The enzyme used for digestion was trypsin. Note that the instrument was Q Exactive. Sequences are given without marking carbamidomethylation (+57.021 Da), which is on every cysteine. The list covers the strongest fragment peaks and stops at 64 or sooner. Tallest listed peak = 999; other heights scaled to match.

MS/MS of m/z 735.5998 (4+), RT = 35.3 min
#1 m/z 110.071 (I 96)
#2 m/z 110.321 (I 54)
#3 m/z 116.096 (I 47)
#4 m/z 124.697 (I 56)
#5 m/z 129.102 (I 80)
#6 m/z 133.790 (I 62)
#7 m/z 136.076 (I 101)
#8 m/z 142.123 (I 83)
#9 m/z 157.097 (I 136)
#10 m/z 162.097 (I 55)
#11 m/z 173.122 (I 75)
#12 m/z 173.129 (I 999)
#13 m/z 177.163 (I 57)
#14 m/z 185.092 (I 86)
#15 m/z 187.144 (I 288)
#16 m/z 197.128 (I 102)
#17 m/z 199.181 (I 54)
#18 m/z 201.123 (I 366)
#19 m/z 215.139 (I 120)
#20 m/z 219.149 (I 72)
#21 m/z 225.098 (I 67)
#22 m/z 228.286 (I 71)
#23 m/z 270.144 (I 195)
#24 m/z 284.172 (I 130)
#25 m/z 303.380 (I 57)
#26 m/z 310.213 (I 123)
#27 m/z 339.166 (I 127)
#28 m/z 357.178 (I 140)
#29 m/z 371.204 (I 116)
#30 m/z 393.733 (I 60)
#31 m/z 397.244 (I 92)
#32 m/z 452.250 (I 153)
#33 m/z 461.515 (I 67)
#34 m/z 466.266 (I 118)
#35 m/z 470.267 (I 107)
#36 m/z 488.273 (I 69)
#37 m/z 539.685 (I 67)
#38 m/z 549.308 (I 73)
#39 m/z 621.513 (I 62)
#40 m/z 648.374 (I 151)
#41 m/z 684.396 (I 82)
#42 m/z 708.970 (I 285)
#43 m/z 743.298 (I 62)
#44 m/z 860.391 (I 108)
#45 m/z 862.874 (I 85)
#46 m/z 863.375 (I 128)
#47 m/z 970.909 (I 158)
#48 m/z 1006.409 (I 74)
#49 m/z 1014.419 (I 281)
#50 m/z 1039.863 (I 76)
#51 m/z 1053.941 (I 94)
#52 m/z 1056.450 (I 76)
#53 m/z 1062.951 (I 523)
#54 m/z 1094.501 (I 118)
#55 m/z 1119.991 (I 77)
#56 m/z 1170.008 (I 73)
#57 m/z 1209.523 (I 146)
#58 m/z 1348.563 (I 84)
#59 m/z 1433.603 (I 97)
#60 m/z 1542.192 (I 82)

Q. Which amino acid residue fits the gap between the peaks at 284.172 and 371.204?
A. A residue mass of 87.032, that of serine (S), matches the observed gap of 87.032.

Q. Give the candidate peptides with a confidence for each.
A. SLSSILTLPSSEYQSHDAYTCEVSHK
Assignment confidence: very high, 99%
Lower-ranked matches: none

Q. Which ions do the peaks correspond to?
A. 284.172 [y2] | 371.204 [y3] | 470.267 [y4] | 860.391 [y7] | 1094.501 [y9] | 1209.523 [y10] | 1433.603 [y12] | 862.874 [y14^2+] | 970.909 [y16^2+] | 1014.419 [y17^2+] | 1062.951 [y18^2+] | 708.970 [y18^3+] | 1170.008 [y20^2+] | 201.123 [b2] | 488.273 [b5] | 129.102 [y1-H2O] | 1053.941 [y18-H2O^2+] | 270.144 [b3-H2O] | 357.178 [b4-H2O] | 684.396 [b7-H2O] | 173.129 [a2] | 157.097 [int PS-CO] | 185.092 [int PS] | 187.144 [int LT-CO] | 197.128 [int LT-H2O] | 215.139 [int LT] | 225.098 [int SH] | 110.071 [imm. H] | 136.076 [imm. Y] | 863.375 [y14^2+ isotope]

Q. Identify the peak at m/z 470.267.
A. m/z 470.267 represents y4, namely the last 4 residues (VSHK), charge 1+.